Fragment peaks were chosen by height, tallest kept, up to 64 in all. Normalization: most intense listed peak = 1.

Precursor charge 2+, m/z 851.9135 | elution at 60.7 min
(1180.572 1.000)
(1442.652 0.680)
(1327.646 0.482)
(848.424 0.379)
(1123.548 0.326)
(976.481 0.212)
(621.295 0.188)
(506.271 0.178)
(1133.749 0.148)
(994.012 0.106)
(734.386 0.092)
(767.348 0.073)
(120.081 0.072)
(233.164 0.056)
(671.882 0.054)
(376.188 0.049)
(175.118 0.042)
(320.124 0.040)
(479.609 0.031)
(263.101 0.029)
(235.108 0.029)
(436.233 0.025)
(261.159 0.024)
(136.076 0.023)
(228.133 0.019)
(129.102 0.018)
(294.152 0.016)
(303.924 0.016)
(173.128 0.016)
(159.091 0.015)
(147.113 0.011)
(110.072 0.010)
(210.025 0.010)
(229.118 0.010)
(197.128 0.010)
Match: IFDFGFQNIDLW[+31.9898]R (90%)
PTMs: dioxidation on W12
Chemical formula: C81H111N19O22
Calculated monoisotopic mass: 1701.8151 Da
Intensity explained: 87%
Bonds covered: 10 of 12
Explained peaks:
(1180.572 1.000) <y9>
(1442.652 0.680) <y11>
(1327.646 0.482) <y10>
(848.424 0.379) <y6>
(1123.548 0.326) <y8>
(976.481 0.212) <y7>
(621.295 0.188) <y4>
(506.271 0.178) <y3>
(1133.749 0.148) <none>
(994.012 0.106) <none>
(734.386 0.092) <y5>
(767.348 0.073) <none>
(120.081 0.072) <F immonium>
(233.164 0.056) <a2>
(671.882 0.054) <none>
(376.188 0.049) <b3>
(175.118 0.042) <y1>
(320.124 0.040) <internal-DFG>
(479.609 0.031) <none>
(263.101 0.029) <internal-FD>
(235.108 0.029) <internal-FD-CO>
(436.233 0.025) <none>
(261.159 0.024) <b2>
(136.076 0.023) <none>
(228.133 0.019) <internal-NI>
(129.102 0.018) <none>
(294.152 0.016) <none>
(303.924 0.016) <none>
(173.128 0.016) <none>
(159.091 0.015) <W immonium>
(147.113 0.011) <none>
(110.072 0.010) <none>
(210.025 0.010) <none>
(229.118 0.010) <internal-ID>
(197.128 0.010) <none>

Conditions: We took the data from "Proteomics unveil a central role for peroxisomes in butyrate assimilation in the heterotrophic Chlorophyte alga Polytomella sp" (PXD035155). The analysed material came from Polytomella sp. SAG 198.80. Experimental condition: strain: SAG 198.80; material: cells; medium: HAP medium with acetate (1 gC/L); time: exponential growth phase. Enzyme: trypsin. The instrument was Q Exactive HF.